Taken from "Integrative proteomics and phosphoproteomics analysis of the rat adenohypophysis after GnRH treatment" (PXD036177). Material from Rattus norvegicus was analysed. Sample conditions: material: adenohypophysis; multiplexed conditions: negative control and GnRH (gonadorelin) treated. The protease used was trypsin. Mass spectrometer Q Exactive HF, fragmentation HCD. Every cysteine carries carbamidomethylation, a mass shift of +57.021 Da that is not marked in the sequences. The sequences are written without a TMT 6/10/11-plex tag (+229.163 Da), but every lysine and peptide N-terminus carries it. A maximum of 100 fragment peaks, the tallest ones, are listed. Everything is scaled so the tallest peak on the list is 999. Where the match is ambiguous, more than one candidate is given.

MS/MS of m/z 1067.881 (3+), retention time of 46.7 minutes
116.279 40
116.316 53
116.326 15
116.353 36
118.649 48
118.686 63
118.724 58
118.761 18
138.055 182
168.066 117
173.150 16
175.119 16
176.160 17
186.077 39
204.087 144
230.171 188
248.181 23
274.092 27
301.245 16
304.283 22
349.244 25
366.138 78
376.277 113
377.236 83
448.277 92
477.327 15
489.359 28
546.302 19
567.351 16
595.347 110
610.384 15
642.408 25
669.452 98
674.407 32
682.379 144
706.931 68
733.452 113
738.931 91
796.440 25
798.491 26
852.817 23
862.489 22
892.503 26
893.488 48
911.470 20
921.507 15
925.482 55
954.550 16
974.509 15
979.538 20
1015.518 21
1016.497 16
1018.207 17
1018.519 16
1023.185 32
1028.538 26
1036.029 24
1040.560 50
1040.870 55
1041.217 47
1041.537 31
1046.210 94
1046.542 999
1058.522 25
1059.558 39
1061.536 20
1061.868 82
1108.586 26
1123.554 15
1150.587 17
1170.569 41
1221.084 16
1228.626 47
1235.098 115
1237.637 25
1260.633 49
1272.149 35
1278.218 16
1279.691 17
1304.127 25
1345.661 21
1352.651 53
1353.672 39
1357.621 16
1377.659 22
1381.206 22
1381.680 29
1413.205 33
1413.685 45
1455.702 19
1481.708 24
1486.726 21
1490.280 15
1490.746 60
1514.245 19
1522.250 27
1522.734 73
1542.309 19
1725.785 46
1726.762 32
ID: FAFSPLSEEDEEDEQKEPM(ox)LK
How sure: firm
PTMs: oxidation on M19; Source protein: Transmembrane protein 87A (Predicted) (Tmem87a, A6HPI7); Residues: 501-521; Organism: Rattus norvegicus; Observed mass: 3200.621 Da
Fragment matches: 376.28 = y1 | 489.36 = y2 | 733.45 = y4 | 862.49 = y5 | 610.38 = y6 2+ | 674.41 = y7 2+ | 738.93 = y8 2+ | 796.44 = y9 2+ | 925.48 = y11 2+ | 1260.63 = y17 2+ | 1304.13 = y18 2+ | 1377.66 = y19 2+ | 1413.21 = y20 2+ | 377.24 = b1 | 448.28 = b2 | 595.35 = b3 | 682.38 = b4 | 892.50 = b6 | 979.54 = b7 | 1108.59 = b8 | 1237.64 = b9 | 1352.65 = b10 | 1481.71 = b11 | 1725.79 = b13 | 1170.57 = b16 2+ | 1235.10 = b17 2+ | 1413.69 = b20 2+ | 669.45 = y4-CH4SO | 798.49 = y5-CH4SO | 642.41 = y7-CH4SO 2+ | 706.93 = y8-CH4SO 2+ | 893.49 = y11-CH4SO 2+ | 1228.63 = y17-CH4SO 2+ | 1272.15 = y18-CH4SO 2+ | 1381.21 = y20-CH4SO 2+ | 349.24 = a1 | 567.35 = a3 | 1046.54 = p-CH4SO 3+ | 1061.87 = p-H2O 3+ | 230.17 = whole tag